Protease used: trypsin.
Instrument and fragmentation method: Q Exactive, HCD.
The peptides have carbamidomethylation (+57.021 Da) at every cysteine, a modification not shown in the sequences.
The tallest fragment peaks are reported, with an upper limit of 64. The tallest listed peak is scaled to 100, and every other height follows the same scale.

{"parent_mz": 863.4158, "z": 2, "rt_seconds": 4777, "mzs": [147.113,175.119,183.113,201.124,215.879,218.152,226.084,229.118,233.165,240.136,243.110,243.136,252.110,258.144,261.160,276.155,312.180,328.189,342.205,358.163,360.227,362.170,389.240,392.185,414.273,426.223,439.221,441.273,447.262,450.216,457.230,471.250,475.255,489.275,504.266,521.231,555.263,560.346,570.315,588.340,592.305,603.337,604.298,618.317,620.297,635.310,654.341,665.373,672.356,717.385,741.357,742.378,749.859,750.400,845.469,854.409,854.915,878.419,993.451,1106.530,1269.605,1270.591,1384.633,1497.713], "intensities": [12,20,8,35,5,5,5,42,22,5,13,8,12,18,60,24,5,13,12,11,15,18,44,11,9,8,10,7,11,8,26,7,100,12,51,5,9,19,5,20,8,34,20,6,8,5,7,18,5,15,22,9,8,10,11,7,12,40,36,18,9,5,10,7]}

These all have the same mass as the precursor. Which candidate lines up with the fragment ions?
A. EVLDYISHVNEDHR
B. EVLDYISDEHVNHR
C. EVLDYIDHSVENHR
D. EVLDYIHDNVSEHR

Answer: C

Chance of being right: 0.99
Peak labels:
- 175.12: y1
- 312.18: y2
- 426.22: y3
- 555.26: y4
- 654.34: y5
- 741.36: y6
- 878.42: y7
- 993.45: y8
- 1106.53: y9
- 1269.61: y10
- 635.31: y10 2+
- 1384.63: y11
- 1497.71: y12
- 229.12: b2
- 342.21: b3
- 457.23: b4
- 620.30: b5
- 439.22: b4-H2O
- 201.12: a2
- 854.41: p-H2O 2+
- 854.92: p-NH3 2+
- 328.19: int. VLD
- 392.19: int. LDY